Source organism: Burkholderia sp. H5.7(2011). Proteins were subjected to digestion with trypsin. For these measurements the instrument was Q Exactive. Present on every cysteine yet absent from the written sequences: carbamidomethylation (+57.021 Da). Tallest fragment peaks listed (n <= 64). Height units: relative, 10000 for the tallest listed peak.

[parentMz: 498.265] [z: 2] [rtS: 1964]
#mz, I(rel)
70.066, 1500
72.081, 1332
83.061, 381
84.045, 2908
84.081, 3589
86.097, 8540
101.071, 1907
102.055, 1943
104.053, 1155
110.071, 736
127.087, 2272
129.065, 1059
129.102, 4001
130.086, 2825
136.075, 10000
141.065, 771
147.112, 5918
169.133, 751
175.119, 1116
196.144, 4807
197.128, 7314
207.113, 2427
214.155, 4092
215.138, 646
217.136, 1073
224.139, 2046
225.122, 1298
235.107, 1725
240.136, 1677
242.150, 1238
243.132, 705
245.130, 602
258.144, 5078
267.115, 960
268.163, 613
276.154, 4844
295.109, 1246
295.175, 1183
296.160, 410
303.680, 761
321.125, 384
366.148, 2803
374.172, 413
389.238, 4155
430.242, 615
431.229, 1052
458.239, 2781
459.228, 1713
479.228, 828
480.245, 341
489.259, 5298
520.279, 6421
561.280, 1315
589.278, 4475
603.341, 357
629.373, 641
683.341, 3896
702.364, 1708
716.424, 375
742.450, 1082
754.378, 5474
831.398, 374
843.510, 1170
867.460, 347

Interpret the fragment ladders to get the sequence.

The 2+ precursor at m/z 498.265 corresponds to a neutral mass of 994.515 Da.

For the y series, read from the C-terminus and start from water plus a proton (19.018):
y1 147.112: +128.094 = K
y2 276.154: +129.042 = E
y3 389.238: +113.084 = L/I
y4 520.279: +131.041 = M
y5 683.341: +163.062 = Y
y6 754.378: +71.037 = A
y7 867.460: +113.082 = L/I
Subtract the last y ion from the whole peptide (MH+): 128.06 = Q

The peptide matched here is QLAYMIEK; its mass is calculated as 994.516 Da. These steps cannot tell L from I.

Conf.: 99%
Ion assignments:
m/z 136.075: imm Y
m/z 86.097: imm L/I
m/z 520.279: y4
m/z 147.112: y1
m/z 754.378: y6
m/z 489.259: p-H2O^2+
m/z 258.144: y2-H2O
m/z 276.154: y2
m/z 589.278: b5-H2O
m/z 389.238: y3
m/z 214.155: a2
m/z 129.102: y1-H2O
m/z 683.341: y5
m/z 84.081: imm K-NH3
m/z 84.045: imm E-H2O
m/z 130.086: y1-NH3
m/z 366.148: internal AYM
m/z 458.239: b4-H2O
m/z 207.113: internal AY-CO
m/z 224.139: b2-H2O
m/z 102.055: imm E
m/z 101.071: a1
m/z 235.107: internal AY
m/z 702.364: b6-H2O
m/z 225.122: b2-NH3
m/z 295.109: internal YM
m/z 242.150: b2
m/z 295.175: b3-H2O
m/z 104.053: imm M
m/z 217.136: internal MI-CO
m/z 267.115: internal YM-CO
m/z 479.228: internal LAYM
m/z 243.132: internal IE
m/z 215.138: internal IE-CO
m/z 245.130: internal MI
m/z 374.172: internal MIE
m/z 296.160: b3-NH3
m/z 831.398: b7-H2O
m/z 867.460: y7